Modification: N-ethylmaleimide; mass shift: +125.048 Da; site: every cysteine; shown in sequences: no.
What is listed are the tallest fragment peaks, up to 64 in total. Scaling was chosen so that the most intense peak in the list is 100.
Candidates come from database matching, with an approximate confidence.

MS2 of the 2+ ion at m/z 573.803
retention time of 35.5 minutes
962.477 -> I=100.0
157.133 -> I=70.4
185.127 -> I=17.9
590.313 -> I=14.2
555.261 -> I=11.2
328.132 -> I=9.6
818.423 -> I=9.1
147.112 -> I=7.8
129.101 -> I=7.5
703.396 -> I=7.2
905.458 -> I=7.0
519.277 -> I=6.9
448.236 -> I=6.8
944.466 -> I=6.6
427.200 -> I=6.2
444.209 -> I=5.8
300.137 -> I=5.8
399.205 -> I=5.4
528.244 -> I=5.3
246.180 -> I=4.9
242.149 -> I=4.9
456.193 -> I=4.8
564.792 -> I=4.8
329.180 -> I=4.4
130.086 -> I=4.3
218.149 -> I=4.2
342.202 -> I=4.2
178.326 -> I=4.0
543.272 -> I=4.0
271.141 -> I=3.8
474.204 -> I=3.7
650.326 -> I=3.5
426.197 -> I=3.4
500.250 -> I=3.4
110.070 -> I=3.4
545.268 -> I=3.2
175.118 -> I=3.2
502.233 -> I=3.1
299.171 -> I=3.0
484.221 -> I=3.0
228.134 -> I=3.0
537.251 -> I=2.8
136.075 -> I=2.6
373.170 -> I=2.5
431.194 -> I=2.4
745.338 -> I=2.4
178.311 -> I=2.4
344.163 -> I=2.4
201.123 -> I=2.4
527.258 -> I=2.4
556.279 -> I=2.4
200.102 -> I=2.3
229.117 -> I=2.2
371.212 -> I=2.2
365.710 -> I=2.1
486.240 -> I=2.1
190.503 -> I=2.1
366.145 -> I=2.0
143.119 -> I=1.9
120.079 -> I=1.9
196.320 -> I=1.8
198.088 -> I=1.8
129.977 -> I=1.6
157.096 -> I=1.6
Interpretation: AIGSDLAATEAK (confidence 0.99)
Modifications: none | Molecular formula: C48H83N13O19 | Calculated monoisotopic mass: 1145.5928 Da | Matched intensity: 67% | Residues whose order the peaks leave open: A1-I2, T9-E10
Identified fragments:
147.112: y1
218.149: y2
448.236: y4
519.277: y5
590.313: y6
703.396: y7
818.423: y8
905.458: y9
962.477: y10
185.127: b2
242.149: b3
329.180: b4
444.209: b5
129.101: y1-H2O
130.086: y1-NH3
201.123: y2-NH3
944.466: y10-H2O
426.197: b5-H2O
157.133: a2
564.792: precursor-H2O²⁺
229.117: int. DL
373.170: int. IGSD

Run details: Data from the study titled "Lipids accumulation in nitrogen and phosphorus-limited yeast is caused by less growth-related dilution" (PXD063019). Species listed for the study: Yarrowia lipolytica and Rhodotorula toruloides. Experimental condition: strain: IFO0880; material: cells; method: label-free data-dependent acquisition, Orbitrap Fusion Lumos. Digestion enzyme: trypsin. The experiment used HCD for fragmentation.